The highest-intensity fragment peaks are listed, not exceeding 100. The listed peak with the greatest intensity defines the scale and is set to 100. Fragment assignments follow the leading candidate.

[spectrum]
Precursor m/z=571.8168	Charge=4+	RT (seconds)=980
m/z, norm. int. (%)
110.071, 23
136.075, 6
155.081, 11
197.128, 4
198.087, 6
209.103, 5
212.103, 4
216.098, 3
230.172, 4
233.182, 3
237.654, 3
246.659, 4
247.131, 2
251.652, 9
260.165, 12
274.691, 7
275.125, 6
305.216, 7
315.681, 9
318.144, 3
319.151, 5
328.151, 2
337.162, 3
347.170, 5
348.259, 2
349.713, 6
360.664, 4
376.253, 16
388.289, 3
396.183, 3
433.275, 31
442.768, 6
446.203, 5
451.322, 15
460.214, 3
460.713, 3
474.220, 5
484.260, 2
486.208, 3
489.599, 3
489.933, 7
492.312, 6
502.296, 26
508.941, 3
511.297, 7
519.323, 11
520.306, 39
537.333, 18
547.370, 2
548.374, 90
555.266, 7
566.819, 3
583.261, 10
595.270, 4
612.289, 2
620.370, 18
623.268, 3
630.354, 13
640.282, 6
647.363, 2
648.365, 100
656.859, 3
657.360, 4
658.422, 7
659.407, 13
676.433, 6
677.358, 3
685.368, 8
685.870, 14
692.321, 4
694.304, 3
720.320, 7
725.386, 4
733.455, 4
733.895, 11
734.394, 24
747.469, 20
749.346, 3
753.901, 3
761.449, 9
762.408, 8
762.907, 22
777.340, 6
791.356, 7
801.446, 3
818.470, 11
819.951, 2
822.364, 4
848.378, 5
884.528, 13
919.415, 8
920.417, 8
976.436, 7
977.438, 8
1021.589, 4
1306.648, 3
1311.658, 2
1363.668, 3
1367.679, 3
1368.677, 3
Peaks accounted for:
mz,ion
110.071,immonium H
136.075,immonium Y
155.081,internal GP
198.087,internal SQ-H2O
209.103,internal HA
212.103,internal GPG
216.098,internal SQ
247.131,internal HH-CO
274.691,y2(2+)
275.125,internal HH
305.216,tag ion
318.144,internal PGY
337.162,internal HAQ
348.259,a1
376.253,b1
433.275,b2
442.768,y5(2+)
446.203,internal PGYQ
451.322,y1
474.220,internal QHHA
486.208,internal GYQH
489.599,y10(3+)
492.312,a3
502.296,b3-H2O
511.297,y6(2+)
520.306,b3
548.374,y2
566.819,y7-NH3(2+)
583.261,internal PGYQH
620.370,a4
630.354,b4-H2O
648.365,b4
656.859,y8(2+)
657.360,y8(2+)+i
658.422,y3-H2O
659.407,y3-NH3
676.433,y3
685.368,y9(2+)
720.320,internal PGYQHH
725.386,y10-NH3(2+)
733.455,a5
733.895,y10(2+)
747.469,y4
753.901,y11-NH3(2+)
761.449,b5
762.408,y11(2+)
801.446,b6-NH3
818.470,b6
884.528,y5
1021.589,y6
Leading candidate: [TMTpro]-AGSQLGPGYQHHAQPK[TMTpro]
Probability: 99%
Modifications: a TMTpro tag on the N-terminus and a TMTpro tag on K16 | Chemical formula: C89[13C]14H160N26[15N]4O28 | Theoretical neutral mass: 2283.2369 Da | Error: +0.5 ppm | Matched intensity: 68% | Cleavages seen: 14 of 15 | Protein match: Kinesin-like protein KIF23 (KIF23, Q02241) | Species: Homo sapiens | Neutral mass: 2283.238 Da

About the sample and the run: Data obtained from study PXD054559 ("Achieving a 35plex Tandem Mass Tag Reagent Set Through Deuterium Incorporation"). The sample originates from Homo sapiens. The enzyme used for digestion was trypsin. Fragmentation technique: HCD.